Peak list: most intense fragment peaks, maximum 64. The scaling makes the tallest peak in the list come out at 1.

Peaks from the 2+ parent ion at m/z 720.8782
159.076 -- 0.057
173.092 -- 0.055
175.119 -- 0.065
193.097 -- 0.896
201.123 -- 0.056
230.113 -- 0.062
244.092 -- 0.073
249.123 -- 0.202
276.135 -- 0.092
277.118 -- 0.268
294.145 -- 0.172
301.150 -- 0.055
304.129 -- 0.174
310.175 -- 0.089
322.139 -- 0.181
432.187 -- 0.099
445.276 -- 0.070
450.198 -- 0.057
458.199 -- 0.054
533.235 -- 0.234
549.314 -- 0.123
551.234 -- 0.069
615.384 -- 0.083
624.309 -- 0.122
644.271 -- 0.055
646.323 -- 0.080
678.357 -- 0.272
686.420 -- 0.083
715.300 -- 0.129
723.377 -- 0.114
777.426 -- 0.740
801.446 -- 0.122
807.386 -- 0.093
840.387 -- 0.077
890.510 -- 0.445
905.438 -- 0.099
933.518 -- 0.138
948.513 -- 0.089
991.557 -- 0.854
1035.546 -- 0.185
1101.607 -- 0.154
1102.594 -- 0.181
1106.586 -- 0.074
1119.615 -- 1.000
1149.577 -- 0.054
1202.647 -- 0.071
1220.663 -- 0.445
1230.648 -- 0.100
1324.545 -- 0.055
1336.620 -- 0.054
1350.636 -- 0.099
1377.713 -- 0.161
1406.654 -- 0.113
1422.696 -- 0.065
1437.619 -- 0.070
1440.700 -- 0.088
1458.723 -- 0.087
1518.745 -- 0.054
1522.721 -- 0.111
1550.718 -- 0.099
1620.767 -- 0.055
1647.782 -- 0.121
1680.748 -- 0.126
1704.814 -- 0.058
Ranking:
1) [Carbamidomethyl]-YTQTIVENLFR: 80%
Interpreted peaks: 1119.615 is y9+, 193.097 is a1+, 991.557 is y8+, 777.426 is y6+, 1220.663 is y10+, 890.510 is y7+, 678.357 is y5+, 533.235 is b4-H2O+, 1102.594 is y9-NH3+, 322.139 is b2+, 304.129 is b2-H2O+, 294.145 is a2+, 1101.607 is y9-H2O+, 549.314 is y4+, 432.187 is b3-H2O+, 646.323 is b5-H2O+, 244.092 is int. EN, 1202.647 is y10-H2O+, 175.119 is y1+, 230.113 is int. TQ, 450.198 is b3+

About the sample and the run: In terms of species, the sample is from Flavobacterium johnsoniae. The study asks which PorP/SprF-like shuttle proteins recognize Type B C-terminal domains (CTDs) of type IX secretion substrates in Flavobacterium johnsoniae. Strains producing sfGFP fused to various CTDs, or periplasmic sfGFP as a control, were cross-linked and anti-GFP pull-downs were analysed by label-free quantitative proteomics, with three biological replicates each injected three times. The sample: strain: CJ1827 (streptomycin-resistant derivative of ATCC 17061); material: cell lysate; medium: Casitone Yeast Extract (CYE); extract: anti-GFP co-immunoprecipitation after DSSO cross-linking. The digest was prepared with trypsin. What were the spectra measured on? Q Exactive Plus. Fragment m/z values are singly charged equivalents where a charge could be assigned, and as recorded otherwise.